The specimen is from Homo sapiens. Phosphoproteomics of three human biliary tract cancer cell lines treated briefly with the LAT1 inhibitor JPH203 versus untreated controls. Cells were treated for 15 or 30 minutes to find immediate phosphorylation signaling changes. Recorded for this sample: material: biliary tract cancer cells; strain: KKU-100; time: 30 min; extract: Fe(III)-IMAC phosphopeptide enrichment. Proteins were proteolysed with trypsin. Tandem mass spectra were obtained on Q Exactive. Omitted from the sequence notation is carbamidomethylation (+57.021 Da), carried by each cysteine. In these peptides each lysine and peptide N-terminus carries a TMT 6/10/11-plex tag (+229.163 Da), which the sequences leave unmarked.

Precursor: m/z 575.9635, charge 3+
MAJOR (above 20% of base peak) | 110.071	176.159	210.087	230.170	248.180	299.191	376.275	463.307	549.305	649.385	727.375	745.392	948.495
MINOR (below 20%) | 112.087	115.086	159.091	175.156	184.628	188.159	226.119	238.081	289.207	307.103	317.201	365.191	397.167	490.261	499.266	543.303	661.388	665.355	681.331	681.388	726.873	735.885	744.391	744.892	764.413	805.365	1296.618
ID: S(ph)PQRPSDWSK - very high
PTMs: phosphorylation on S1
Elemental formula: C67[13C]8H119N18[15N]2O24P
Precursor mass error: +2.0 ppm
Intensity explained: 39%
Bonds covered: 6 of 9
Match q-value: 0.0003
Taxon: Homo sapiens
Observed mass: 1724.869 Da
Ion assignments:
112.087 → immonium R-NH3
159.091 → immonium W
230.170 → whole tag
376.275 → y1
397.167 → b1
463.307 → y2
490.261 → b7-H3PO4++
543.303 → prec-H3PO4+++
649.385 → y3
665.355 → y9++
681.331 → internal PQRPSD
764.413 → y4
948.495 → y6